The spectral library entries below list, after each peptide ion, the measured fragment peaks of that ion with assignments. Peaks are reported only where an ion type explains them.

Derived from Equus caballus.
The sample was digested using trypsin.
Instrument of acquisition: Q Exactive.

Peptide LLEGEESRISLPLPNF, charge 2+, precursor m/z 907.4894
120.081 / 13% <imm. F>
166.086 / 3% <y1+>
183.149 / 14% <internal LP-CO>
184.108 / 15% <internal PN-CO>
199.180 / 26% <a2+>
211.143 / 8% <internal LP>
212.103 / 86% <internal PN>
227.175 / 11% <b2+>
263.102 / 20% <y2-NH3+>
280.129 / 33% <y2+>
360.155 / 20% <y3-NH3+>
377.181 / 100% <y3+>
914.457 / 8% <b8+>
1114.574 / 11% <b10+>
1199.661 / 29% <a11+>
1227.660 / 20% <b11+>
1324.716 / 5% <b12+>
1409.797 / 60% <a13+>
1437.792 / 25% <b13+>
Reliability: confident, 99%